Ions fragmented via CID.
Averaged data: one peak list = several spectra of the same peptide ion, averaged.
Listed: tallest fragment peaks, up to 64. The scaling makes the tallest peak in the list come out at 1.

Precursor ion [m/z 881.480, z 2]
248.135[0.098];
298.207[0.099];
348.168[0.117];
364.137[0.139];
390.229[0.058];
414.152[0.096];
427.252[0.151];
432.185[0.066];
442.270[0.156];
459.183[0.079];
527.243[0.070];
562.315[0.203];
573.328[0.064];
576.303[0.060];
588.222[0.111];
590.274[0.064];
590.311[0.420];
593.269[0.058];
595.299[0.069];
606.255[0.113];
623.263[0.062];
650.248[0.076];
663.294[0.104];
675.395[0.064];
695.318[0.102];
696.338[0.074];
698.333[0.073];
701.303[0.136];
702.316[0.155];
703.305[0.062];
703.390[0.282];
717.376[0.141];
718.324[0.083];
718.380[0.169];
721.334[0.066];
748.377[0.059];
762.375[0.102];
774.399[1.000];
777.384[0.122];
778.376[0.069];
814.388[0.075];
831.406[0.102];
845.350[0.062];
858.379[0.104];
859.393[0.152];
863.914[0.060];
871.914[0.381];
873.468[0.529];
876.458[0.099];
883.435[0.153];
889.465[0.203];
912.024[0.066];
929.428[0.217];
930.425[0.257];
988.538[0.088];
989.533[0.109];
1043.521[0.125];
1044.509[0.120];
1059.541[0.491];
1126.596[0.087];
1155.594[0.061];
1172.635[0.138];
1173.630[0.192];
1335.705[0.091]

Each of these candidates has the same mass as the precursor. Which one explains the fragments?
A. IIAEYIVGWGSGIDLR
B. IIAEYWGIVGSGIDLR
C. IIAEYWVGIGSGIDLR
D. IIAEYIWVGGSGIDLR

Answer: D
Matching the b and y ions to the spectrum gives 9 for A, 7 for B, 7 for C and 13 for D.

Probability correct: 0.99
Peak labels:
298.21	b3
427.25	b4
562.32	a5
573.33	y5
590.31	b5
675.40	a6
703.39	b6
717.38	y7
774.40	y8
873.47	y9
889.47	b7
988.54	b8
989.53	b8 isotope
1059.54	y10
1155.59	y11-NH3
1172.64	y11
1173.63	y11 isotope
1335.71	y12